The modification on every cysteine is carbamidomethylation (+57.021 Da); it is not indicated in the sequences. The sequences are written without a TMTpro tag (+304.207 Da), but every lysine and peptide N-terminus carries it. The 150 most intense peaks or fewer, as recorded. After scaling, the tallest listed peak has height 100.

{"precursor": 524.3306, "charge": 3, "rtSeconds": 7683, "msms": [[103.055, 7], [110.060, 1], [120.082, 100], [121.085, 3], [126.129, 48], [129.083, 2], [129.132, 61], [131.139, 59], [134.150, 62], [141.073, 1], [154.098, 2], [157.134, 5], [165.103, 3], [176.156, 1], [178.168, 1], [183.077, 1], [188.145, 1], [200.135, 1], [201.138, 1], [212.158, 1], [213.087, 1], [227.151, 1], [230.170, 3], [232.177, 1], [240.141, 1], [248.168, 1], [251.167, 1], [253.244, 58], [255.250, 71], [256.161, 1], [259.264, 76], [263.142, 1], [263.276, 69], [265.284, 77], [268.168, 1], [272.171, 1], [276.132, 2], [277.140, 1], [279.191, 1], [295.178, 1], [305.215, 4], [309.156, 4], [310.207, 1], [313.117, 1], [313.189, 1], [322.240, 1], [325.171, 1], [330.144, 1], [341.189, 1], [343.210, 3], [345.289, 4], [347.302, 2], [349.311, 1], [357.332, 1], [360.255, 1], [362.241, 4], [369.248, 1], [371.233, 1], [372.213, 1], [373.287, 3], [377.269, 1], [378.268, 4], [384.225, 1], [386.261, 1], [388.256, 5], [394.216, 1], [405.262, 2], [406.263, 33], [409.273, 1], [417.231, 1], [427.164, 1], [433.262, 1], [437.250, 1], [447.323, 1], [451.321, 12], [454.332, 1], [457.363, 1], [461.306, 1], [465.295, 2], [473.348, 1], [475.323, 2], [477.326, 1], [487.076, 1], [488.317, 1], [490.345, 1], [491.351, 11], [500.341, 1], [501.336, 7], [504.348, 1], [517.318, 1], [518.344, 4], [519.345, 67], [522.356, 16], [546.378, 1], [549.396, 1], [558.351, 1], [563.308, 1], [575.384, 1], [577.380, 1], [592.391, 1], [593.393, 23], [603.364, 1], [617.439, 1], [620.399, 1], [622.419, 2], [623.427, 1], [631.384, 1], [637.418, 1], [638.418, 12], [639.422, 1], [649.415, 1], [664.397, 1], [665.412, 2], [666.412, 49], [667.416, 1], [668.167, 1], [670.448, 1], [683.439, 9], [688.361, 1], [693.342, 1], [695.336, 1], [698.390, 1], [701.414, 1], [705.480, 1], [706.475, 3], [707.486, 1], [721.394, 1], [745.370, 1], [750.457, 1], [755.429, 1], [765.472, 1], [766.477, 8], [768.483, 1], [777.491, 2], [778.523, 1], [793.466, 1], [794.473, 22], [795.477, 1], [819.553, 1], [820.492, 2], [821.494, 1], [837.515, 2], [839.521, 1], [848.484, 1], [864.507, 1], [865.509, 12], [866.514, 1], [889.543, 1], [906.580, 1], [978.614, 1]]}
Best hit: TIFQAIAAK (99%)
Mods: only the fixed ones
Formula: C61[13C]14H125N13[15N]4O18
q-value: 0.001
Measured neutral mass: 1569.970 Da
Fragment assignments: 120.082 Imm-F, 121.085 Imm-F iso1, 126.129 tag reporter, 129.132 tag reporter, 131.139 tag reporter, 134.150 tag reporter, 276.132 int FQ, 305.215 whole tag, 313.189 int QAI, 378.268 a1, 384.225 int QAIA, 406.263 b1, 451.321 y1, 491.351 a2, 501.336 b2-H2O, 504.348 y2-H2O, 519.345 b2, 522.356 y2, 575.384 y3-H2O, 593.393 y3, 638.418 a3, 639.422 a3 iso1, 666.412 b3, 667.416 b3 iso1, 706.475 y4, 766.477 a4, 794.473 b4, 795.477 b4 iso1, 837.515 a5, 848.484 b5-NH3, 865.509 b5, 866.514 b5 iso1

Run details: Organism of origin: Cricetulus griseus. Sample conditions: run type: fraction series; strain: CHO-K1 GS; material: cells; extract: tryptic peptides, high pH reversed-phase fraction; fraction: fraction 4. Proteolysis was carried out with trypsin. Mass spectrometer used: timsTOF Pro.